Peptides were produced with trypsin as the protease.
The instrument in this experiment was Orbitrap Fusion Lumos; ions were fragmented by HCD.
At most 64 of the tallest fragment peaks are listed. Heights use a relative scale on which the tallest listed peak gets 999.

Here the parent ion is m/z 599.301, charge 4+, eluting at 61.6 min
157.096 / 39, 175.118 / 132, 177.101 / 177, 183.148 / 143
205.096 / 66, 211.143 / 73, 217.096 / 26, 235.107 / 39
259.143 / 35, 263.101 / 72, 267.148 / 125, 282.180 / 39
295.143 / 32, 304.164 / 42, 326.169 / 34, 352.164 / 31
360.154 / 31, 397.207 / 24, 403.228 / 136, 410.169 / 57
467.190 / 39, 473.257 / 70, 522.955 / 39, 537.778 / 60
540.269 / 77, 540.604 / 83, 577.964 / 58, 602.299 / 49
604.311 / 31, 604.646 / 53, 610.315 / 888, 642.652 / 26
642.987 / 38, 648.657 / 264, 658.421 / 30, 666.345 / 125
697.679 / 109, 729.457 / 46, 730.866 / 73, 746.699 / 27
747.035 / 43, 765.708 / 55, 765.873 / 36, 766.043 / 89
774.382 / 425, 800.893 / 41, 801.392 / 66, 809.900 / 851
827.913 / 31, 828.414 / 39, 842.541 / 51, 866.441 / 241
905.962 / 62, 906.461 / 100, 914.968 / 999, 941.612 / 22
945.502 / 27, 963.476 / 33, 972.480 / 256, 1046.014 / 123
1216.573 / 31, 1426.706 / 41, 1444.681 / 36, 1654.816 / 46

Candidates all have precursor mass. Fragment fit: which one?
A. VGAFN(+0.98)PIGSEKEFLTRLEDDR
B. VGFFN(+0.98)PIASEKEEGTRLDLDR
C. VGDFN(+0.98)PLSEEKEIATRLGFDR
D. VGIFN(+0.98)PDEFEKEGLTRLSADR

B: VGFFN(+0.98)PIASEKEEGTRLDLDR. Counting the matched b and y ions gives 4 for A, 23 for B, 6 for C and 4 for D.

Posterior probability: 99%
Assigned peaks:
- b2, 157.096
- y1, 175.118
- internal GF-CO, 177.101
- internal PI-CO, 183.148
- internal GF, 205.096
- internal PI, 211.143
- internal FN(+0.98)-CO, 235.107
- internal FN(+0.98), 263.101
- internal FF-CO, 267.148
- internal PIA, 282.180
- internal FF, 295.143
- b3, 304.164
- internal N(+0.98)PI, 326.169
- internal GFF, 352.164
- internal FN(+0.98)P, 360.154
- internal N(+0.98)PIA, 397.207
- y3, 403.228
- internal FFN(+0.98), 410.169
- internal GFFN(+0.98), 467.190
- y8²⁺, 473.257
- y9²⁺, 537.778
- y14³⁺, 540.269
- y14³⁺ iso1, 540.604
- y15³⁺, 577.964
- y10²⁺, 602.299
- y16³⁺, 610.315
- y17³⁺, 648.657
- y11²⁺, 666.345
- y18³⁺, 697.679
- y12²⁺, 730.866
- y19³⁺, 746.699
- y19³⁺ iso1, 747.035
- y20³⁺, 765.708
- y13-NH3²⁺, 765.873
- y20³⁺ iso1, 766.043
- y13²⁺, 774.382
- y14-H2O²⁺, 800.893
- y14-NH3²⁺, 801.392
- y14²⁺, 809.900
- y15²⁺, 866.441
- y16-H2O²⁺, 905.962
- y16-NH3²⁺, 906.461
- y16²⁺, 914.968
- y8, 945.502
- y17-H2O²⁺, 963.476
- y17²⁺, 972.480
- y18²⁺, 1046.014